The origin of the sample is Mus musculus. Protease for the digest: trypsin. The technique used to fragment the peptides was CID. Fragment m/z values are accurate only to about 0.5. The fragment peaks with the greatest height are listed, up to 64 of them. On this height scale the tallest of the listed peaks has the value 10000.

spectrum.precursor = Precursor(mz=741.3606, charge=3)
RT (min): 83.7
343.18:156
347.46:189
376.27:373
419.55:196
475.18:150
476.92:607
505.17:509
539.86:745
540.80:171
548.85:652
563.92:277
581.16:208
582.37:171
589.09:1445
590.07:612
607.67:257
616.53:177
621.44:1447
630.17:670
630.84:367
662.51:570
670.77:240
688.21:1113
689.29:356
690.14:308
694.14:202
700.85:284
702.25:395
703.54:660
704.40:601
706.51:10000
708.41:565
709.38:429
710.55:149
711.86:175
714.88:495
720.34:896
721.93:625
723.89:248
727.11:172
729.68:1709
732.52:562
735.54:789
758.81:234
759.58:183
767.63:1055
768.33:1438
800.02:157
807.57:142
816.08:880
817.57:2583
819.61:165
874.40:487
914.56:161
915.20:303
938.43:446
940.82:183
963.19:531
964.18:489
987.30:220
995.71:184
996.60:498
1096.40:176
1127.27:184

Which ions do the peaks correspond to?
589.09 y5 | 688.21 y6 +V | 816.08 y7 +Q | 963.19 y8 +F | 1096.40 b8 | 548.85 b8(2+) | 630.17 b9(2+) +Y | 768.33 b11(2+) +FQ | 817.57 b12(2+) +V | 874.40 b13(2+) +N | 938.43 b14(2+) +Q | 590.07 y5 isotope | 689.29 y6 isotope

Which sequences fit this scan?
[+229.1629]-IHIEDDGSYFQVNQDGR
Confidence: 0.99

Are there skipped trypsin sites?
None were missed.

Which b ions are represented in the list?
b8, b9, b11, b12, b13 and b14.

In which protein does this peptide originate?
Cytosolic iron-sulfur assembly component 3 (Ciao3, Q7TMW6), residues 41 to 57.

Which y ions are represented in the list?
y5, y6, y7 and y8.